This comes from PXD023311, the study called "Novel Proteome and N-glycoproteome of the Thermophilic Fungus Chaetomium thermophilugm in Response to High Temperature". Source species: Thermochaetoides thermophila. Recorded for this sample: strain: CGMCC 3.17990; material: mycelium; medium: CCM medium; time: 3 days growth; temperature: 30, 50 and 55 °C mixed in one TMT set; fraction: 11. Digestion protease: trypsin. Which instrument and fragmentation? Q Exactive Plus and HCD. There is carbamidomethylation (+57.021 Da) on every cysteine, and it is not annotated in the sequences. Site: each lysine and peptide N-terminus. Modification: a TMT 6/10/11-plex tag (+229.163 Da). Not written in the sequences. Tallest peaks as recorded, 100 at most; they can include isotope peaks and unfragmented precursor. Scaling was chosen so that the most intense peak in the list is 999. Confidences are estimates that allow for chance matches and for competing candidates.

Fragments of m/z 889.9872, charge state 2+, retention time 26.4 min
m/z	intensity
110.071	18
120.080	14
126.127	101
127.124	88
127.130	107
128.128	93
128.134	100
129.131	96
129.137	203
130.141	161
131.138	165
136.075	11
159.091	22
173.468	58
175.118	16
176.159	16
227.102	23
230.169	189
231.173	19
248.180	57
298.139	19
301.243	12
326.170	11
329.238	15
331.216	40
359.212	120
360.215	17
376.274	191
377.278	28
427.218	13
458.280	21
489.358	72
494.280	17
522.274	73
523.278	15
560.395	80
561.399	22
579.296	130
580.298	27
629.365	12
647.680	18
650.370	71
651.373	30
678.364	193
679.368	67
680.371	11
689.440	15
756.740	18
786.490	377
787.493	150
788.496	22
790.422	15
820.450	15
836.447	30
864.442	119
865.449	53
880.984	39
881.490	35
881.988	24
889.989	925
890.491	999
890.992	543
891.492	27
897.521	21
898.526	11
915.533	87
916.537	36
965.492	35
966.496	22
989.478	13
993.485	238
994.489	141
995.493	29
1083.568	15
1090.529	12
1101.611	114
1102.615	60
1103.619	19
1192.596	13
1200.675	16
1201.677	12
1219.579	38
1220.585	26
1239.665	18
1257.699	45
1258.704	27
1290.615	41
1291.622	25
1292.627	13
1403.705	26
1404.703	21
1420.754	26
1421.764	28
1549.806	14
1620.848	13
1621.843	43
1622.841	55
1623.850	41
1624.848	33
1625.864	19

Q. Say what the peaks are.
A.
* 376.274 = y1
* 489.358 = y2
* 560.395 = y3
* 689.440 = y4
* 786.490 = y5
* 915.533 = y6
* 1101.611 = y7
* 1200.675 = y8
* 1257.699 = y9
* 1420.754 = y10
* 359.212 = b1
* 522.274 = b2
* 579.296 = b3
* 678.364 = b4
* 864.442 = b5
* 993.485 = b6
* 1090.529 = b7
* 1219.579 = b8
* 1290.615 = b9
* 1403.705 = b10
* 897.521 = y6-H2O
* 331.216 = a1
* 494.280 = a2
* 650.370 = a4
* 836.447 = a5
* 965.492 = a6
* 880.984 = precursor-H2O²⁺
* 889.989 = precursor²⁺
* 227.102 = int EP
* 298.139 = int PEA
* 136.075 = immonium Y
* 159.091 = immonium W
* 230.169 = cleaved tag
* 126.127 = tag reporter
* 127.124 = tag reporter
* 127.130 = tag reporter
* 128.128 = tag reporter
* 128.134 = tag reporter
* 129.131 = tag reporter
* 129.137 = tag reporter
* 130.141 = tag reporter
* 131.138 = tag reporter
* 231.173 = cleaved tag M+1
* 360.215 = b1 M+1
* 377.278 = y1 M+1
* 523.278 = b2 M+1
* 561.399 = y3 M+1
* 580.298 = b3 M+1
* 651.373 = a4 M+1
* 679.368 = b4 M+1
* 680.371 = b4 M+2
* 787.493 = y5 M+1
* 788.496 = y5 M+2
* 865.449 = b5 M+1
* 881.490 = precursor-H2O²⁺ M+1
* 881.988 = precursor-H2O²⁺ M+2
* 890.491 = precursor²⁺ M+1
* 890.992 = precursor²⁺ M+2
* 891.492 = precursor²⁺ M+3
* 898.526 = y6-H2O M+1
* 916.537 = y6 M+1
* 966.496 = a6 M+1
* 994.489 = b6 M+1
* 995.493 = b6 M+2
* 1102.615 = y7 M+1
* 1103.619 = y7 M+2
* 1201.677 = y8 M+1
* 1220.585 = b8 M+1
* 1258.704 = y9 M+1
* 1291.622 = b9 M+1
* 1292.627 = b9 M+2
* 1404.703 = b10 M+1
* 1421.764 = y10 M+1

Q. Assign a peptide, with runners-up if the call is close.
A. EYGVWEPEAIK - 0.99